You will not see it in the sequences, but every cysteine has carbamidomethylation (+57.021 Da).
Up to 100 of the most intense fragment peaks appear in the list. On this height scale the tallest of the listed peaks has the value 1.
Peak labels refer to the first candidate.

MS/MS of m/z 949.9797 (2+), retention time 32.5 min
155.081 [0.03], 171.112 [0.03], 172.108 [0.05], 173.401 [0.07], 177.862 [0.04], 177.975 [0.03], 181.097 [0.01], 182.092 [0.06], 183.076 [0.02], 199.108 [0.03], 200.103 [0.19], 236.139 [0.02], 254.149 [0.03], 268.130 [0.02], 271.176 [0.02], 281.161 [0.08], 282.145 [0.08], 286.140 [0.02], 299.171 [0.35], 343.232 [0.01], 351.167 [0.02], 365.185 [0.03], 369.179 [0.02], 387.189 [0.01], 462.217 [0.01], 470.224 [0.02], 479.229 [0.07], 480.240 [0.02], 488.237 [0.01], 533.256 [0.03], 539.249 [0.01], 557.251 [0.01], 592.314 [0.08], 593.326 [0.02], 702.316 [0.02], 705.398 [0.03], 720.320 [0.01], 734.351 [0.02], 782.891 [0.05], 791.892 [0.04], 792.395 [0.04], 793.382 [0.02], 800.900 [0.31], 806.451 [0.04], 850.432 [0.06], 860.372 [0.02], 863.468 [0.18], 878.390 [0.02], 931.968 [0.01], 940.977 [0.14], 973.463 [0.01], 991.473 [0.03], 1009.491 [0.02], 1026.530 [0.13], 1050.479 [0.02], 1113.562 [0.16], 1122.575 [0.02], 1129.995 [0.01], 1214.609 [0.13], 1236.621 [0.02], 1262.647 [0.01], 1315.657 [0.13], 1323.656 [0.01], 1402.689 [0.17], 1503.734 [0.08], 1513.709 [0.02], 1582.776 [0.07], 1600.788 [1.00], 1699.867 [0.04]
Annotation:
* 171.112 = int. AV
* 172.108 = a2
* 181.097 = int. PT-H2O
* 182.092 = b2-H2O
* 183.076 = b2-NH3
* 199.108 = int. PT
* 200.103 = b2
* 268.130 = int. PTS-H2O
* 271.176 = a3
* 281.161 = b3-H2O
* 282.145 = b3-NH3
* 286.140 = int. PTS
* 299.171 = b3
* 365.185 = y3
* 387.189 = int. PTST
* 479.229 = y4
* 488.237 = int. PTSTT
* 592.314 = y5
* 705.398 = y6
* 791.892 = y15-H2O(2+)
* 792.395 = y15-H2O(2+) iso1
* 800.900 = y15(2+)
* 806.451 = y7
* 850.432 = y16(2+)
* 863.468 = y8
* 940.977 = prec-H2O(2+)
* 1026.530 = y9
* 1113.562 = y10
* 1214.609 = y11
* 1315.657 = y12
* 1402.689 = y13
* 1503.734 = y14
* 1582.776 = y15-H2O
* 1600.788 = y15
* 1699.867 = y16
Top hit: QAVPTSTTSYGTIINSMK
Reliability: very strong, 99%
Theoretical neutral mass: 1897.9455 Da; Precursor error: -0.4 ppm; Share of listed intensity explained: 84%; From protein: Leucine-specific-binding protein (livK, A0A0D8FQH3); Specificity: one end was not made by the enzyme; Stretches of unproven order: Q1-A2, S16-K18

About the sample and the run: This one is from Ferrimicrobium acidiphilum DSM 19497. Conditions of this sample: run type: fraction series; strain: DSM 19497; material: cells; fraction: basic reverse phase fraction 10. The digest was prepared with trypsin. Instrument = Orbitrap Fusion; fragmentation = HCD.